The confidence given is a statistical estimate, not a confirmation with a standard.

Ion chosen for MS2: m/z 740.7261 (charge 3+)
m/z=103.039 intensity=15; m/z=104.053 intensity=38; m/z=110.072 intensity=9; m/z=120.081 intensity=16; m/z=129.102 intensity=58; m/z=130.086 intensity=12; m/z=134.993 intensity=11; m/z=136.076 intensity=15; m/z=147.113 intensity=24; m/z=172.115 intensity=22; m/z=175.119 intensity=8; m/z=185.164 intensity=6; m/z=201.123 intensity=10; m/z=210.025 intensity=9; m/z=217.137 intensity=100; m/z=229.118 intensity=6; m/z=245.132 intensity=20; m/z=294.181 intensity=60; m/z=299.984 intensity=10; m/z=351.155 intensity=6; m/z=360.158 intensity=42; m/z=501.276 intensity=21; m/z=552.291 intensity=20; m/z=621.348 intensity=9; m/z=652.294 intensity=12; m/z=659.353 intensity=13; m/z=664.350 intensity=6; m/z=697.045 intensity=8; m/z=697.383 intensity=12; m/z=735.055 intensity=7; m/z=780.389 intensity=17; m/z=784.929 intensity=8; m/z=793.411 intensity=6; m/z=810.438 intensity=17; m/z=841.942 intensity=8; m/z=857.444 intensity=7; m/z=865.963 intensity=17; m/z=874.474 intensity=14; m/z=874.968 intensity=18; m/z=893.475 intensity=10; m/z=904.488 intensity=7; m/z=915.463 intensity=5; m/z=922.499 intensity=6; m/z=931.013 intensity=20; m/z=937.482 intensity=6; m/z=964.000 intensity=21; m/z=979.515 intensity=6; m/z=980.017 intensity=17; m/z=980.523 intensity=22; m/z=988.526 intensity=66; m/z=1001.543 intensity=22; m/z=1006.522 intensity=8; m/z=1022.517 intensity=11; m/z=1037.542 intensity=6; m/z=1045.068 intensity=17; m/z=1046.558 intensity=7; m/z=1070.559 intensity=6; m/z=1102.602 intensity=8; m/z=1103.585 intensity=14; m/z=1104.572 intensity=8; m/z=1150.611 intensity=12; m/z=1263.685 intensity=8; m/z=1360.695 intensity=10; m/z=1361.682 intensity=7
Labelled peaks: immonium M (104.053), immonium F (120.081), y1-H2O (129.102), y1-NH3 (130.086), y1 (147.113), int LD-CO (201.123), a2 (217.137), int LD (229.118), b2 (245.132), y2 (294.181), b3 (360.158), y5 (652.294), y16 3+ (659.353), b11 2+ (664.350), y17 3+ (697.045), y17 3+ isotope (697.383), precursor-NH3 3+ (735.055), y6 (780.389), y13 2+ (810.438), y14-NH3 2+ (865.963), y14 2+ (874.474), y14 2+ isotope (874.968), y7 (893.475), y15-NH3 2+ (922.499), y15 2+ (931.013), b16 2+ (964.000), y16-H2O 2+ (979.515), y16-NH3 2+ (980.017), y16-NH3 2+ isotope (980.523), y16 2+ (988.526), y8 (1022.517), b17 2+ (1037.542), y17 2+ (1045.068), b9 (1070.559), y9 (1150.611), y10 (1263.685)
Ranking:
- MLDLQNNKIKEIKENDFK	0.99
Elemental formula: C97H162N26O31S; Share of listed intensity explained: 72%; Source protein: Asporin (ASPN, Q9BXN1); Protein's organism: Homo sapiens; Precursor neutral mass: 2219.156 Da; Order not shown by the fragments: N6-K8, E14-D16

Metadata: Sample origin: Homo sapiens. Sample details: run type: fraction series; material: ureter tissue; clinical group: healthy; extract: whole tissue protein extract, OFFGel isoelectric focusing prefractionation, tryptic digest; method: Q Exactive, 120 min reversed-phase gradient, DDA; fraction: OFFGel fraction 9. Proteolytic enzyme: trypsin. The fragments were produced by HCD.